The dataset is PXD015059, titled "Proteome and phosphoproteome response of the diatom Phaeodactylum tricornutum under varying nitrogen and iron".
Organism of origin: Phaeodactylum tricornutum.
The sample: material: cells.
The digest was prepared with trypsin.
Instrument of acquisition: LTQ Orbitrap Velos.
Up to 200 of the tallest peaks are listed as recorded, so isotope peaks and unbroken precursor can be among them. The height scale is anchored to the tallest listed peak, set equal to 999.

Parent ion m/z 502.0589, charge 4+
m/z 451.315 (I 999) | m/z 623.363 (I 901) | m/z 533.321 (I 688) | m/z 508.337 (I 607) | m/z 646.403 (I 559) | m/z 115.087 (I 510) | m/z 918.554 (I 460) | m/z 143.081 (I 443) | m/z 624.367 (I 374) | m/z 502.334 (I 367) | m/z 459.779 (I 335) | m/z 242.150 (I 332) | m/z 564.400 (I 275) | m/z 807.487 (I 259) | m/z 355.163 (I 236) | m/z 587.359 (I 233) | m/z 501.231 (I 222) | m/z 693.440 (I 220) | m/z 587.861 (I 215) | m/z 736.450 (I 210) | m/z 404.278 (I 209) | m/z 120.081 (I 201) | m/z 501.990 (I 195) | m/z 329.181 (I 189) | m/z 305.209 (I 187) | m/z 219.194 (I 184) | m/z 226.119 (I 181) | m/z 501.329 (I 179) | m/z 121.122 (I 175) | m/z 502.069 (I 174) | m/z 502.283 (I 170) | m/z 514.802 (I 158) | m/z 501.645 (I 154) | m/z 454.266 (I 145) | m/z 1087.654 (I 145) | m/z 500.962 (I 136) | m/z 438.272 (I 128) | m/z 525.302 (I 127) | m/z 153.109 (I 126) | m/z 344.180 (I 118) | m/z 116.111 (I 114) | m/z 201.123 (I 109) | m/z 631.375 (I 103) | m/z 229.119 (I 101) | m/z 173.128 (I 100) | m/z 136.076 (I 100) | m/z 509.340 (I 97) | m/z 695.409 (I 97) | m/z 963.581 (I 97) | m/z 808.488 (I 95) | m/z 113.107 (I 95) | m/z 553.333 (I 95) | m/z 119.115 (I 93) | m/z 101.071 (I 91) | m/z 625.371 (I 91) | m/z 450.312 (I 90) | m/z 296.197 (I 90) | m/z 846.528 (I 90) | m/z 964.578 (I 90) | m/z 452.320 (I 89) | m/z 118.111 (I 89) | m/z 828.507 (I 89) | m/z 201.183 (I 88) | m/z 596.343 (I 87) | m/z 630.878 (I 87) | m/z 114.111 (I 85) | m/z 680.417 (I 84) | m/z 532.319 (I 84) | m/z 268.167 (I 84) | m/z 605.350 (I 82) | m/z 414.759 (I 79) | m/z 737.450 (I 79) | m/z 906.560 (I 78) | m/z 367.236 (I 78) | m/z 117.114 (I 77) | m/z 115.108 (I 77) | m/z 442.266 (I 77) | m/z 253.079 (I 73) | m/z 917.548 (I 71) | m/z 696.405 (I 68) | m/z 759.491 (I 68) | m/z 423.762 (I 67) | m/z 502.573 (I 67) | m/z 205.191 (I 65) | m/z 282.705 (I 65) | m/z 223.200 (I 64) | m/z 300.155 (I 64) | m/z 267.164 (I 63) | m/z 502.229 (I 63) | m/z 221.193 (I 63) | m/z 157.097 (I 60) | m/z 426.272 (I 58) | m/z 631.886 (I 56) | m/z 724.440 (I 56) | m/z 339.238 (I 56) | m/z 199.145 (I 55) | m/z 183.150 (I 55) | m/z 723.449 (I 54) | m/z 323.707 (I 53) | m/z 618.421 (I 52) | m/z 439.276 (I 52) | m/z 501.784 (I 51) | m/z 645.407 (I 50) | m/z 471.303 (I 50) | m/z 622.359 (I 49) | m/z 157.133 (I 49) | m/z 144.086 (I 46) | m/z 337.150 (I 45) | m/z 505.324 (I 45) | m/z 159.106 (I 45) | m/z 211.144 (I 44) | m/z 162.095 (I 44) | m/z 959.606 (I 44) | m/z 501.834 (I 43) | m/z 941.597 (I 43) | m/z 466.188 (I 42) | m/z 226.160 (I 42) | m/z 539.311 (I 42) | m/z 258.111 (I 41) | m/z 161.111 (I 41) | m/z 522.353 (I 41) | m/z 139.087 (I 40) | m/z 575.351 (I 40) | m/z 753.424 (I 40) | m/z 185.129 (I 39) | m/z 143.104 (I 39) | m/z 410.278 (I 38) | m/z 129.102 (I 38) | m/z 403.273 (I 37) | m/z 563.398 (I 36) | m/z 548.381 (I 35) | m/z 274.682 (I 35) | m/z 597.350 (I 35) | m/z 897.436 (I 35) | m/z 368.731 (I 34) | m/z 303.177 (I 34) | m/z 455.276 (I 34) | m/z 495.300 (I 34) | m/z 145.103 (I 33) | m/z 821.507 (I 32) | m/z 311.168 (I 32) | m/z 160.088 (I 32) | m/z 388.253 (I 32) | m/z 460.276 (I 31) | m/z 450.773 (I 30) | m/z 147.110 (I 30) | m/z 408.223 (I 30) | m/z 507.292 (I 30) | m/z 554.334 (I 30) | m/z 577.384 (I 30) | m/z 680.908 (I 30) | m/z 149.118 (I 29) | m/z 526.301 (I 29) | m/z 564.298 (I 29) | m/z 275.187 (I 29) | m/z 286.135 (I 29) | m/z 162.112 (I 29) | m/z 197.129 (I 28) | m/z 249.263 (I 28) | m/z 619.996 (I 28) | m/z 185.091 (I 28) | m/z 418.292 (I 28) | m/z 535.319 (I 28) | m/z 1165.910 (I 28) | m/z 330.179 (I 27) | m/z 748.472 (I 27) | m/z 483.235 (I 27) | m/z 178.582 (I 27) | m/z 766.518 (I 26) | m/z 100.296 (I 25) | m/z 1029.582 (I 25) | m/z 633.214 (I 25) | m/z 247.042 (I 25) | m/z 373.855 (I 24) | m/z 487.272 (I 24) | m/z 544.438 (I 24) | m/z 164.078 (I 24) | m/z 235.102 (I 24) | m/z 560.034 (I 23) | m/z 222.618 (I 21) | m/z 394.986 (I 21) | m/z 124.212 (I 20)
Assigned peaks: 451.315 -> y1 +K[iTRAQ8plex] | 226.160 -> y1(2+) | 564.400 -> y2 +I | 282.705 -> y2(2+) | 693.440 -> y3 +E | 821.507 -> y4 +Q | 918.554 -> y5 +P | 459.779 -> y5(2+) | 680.417 -> y9(2+) | 404.278 -> b1 +[iTRAQ8plex]-V | 533.321 -> b2 +E | 646.403 -> b3 +I | 759.491 -> b4 +L | 846.528 -> b5 +S | 959.606 -> b6 +I | 1087.654 -> b7 +Q | 450.773 -> y5-H2O(2+) | 1029.582 -> y6-NH3 | 514.802 -> y6-H2O(2+) | 828.507 -> b5-H2O | 941.597 -> b6-H2O | 505.324 -> a2 | 618.421 -> a3 | 311.168 -> SIQ-H2O internal | 329.181 -> SIQ internal | 442.266 -> LSIQ internal | 101.071 -> immonium Q | 305.209 -> cleaved tag | 113.107 -> reporter ion | 114.111 -> reporter ion | 115.108 -> reporter ion | 116.111 -> reporter ion | 117.114 -> reporter ion | 118.111 -> reporter ion | 119.115 -> reporter ion | 121.122 -> reporter ion | 452.320 -> y1 M+1 | 460.276 -> y5(2+) M+1
Sequence: [iTRAQ8plex]-VEILSIQPQEIK[iTRAQ8plex] - 0.99
Mods: an iTRAQ 8-plex tag on the N-terminus and an iTRAQ 8-plex tag on K12; Chemical formula: C77[13C]14H157N21[15N]2O26; Mass error: -0.8 ppm; Share of listed intensity explained: 33%; Backbone bonds with an ion: 11 of 11; Protein: DNA-directed RNA polymerase RpoA/D/Rpb3-type domain-containing protein (PTTT1_LOCUS25548, A0A8J9SA78); Taxon: Phaeodactylum tricornutum; Measured neutral mass: 2004.206 Da; Order taken from the database: none